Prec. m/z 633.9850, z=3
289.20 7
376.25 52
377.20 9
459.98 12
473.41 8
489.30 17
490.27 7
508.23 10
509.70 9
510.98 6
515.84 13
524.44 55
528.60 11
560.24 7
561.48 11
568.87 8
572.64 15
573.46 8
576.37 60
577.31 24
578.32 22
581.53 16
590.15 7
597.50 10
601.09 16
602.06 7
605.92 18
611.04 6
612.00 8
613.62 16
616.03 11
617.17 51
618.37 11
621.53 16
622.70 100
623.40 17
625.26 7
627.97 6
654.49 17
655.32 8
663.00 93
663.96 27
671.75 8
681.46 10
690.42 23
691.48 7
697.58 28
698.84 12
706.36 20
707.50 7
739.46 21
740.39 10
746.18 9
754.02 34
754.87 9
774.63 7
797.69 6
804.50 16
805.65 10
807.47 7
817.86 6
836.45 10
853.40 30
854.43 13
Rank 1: [+229.1629]-EFALNNENYSLSNR
Chance of being right: 0.99
Lower-ranked matches: nothing close
Molecular formula: C79[13C]4H127N22[15N]O28
Calculated mass: 1898.9325 Da
Mass error: +0.3 ppm
Matched intensity: 46%
Bonds covered: 8 of 13
Source protein: Leucine zipper protein 1 (LUZP1, Q86V48)
Protein's organism: Homo sapiens
Residues whose order the peaks leave open: E1-L4, N6-E7, N13-R14
Assignments:
289.20 7 y2
376.25 52 y3
377.20 9 y3+i
459.98 12 ?
473.41 8 ?
489.30 17 y4
490.27 7 y4+i
508.23 10 ?
509.70 9 ?
510.98 6 ?
515.84 13 ?
524.44 55 b7²⁺
528.60 11 ?
560.24 7 ?
561.48 11 ?
568.87 8 ?
572.64 15 ?
573.46 8 ?
576.37 60 y5
577.31 24 ?
578.32 22 ?
581.53 16 b8²⁺
590.15 7 ?
597.50 10 ?
601.09 16 ?
602.06 7 ?
605.92 18 y10²⁺
611.04 6 ?
612.00 8 ?
613.62 16 ?
616.03 11 ?
617.17 51 ?
618.37 11 ?
621.53 16 ?
622.70 100 ?
623.40 17 ?
625.26 7 ?
627.97 6 ?
654.49 17 ?
655.32 8 ?
663.00 93 b9²⁺
663.96 27 ?
671.75 8 ?
681.46 10 ?
690.42 23 b4
691.48 7 b4+i
697.58 28 ?
698.84 12 ?
706.36 20 b10²⁺
707.50 7 ?
739.46 21 y6
740.39 10 y6+i
746.18 9 ?
754.02 34 b11-H2O²⁺
754.87 9 ?
774.63 7 ?
797.69 6 ?
804.50 16 b5
805.65 10 b5+i
807.47 7 ?
817.86 6 ?
836.45 10 y7-NH3
853.40 30 y7
854.43 13 y7+i

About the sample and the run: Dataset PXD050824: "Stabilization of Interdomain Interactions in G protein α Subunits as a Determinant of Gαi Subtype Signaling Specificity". Sample species: Homo sapiens. Cleaved with trypsin. Recorded with CID fragmentation (instrument: Orbitrap Fusion). Fragment tolerance: 0.5 m/z.